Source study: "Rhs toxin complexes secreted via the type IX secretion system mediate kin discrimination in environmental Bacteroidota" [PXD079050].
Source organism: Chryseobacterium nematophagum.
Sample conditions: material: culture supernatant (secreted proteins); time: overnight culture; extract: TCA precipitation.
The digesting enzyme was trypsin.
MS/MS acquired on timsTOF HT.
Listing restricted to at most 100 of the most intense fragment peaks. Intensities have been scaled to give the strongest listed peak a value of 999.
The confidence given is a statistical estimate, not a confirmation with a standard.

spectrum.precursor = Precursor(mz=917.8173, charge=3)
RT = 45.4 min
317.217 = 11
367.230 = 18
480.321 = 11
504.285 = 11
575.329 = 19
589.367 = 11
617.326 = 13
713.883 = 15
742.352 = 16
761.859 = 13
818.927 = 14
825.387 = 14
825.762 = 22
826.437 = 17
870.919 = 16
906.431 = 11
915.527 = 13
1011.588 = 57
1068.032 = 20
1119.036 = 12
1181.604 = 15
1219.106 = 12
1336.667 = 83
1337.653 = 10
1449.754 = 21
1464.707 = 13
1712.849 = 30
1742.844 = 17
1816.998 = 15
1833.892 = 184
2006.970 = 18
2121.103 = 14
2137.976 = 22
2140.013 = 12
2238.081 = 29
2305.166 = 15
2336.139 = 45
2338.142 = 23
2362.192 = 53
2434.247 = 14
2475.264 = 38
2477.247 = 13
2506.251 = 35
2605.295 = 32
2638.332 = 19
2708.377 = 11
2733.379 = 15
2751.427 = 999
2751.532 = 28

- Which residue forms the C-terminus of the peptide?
  Lysine (K).

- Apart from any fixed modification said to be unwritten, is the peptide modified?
  No modification to report.

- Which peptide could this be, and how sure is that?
  LYIGGIKNDSYTFMHPDNAVVVAVK, probability 99%

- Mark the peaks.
  y3 = 317.217 | b5 = 504.285 | y13^2 = 713.883 | y23^3 = 825.762 | b15^2 = 870.919 | y10 = 1011.588 | y19^2 = 1068.032 | b20^2 = 1119.036 | y22^2 = 1181.604 | y18 = 2006.970 | b19 = 2137.976 | y21 = 2305.166 | b21 = 2336.139 | y22 = 2362.192 | y23 = 2475.264 | b23 = 2506.251 | b24 = 2605.295 | y24 = 2638.332 | prec = 2751.427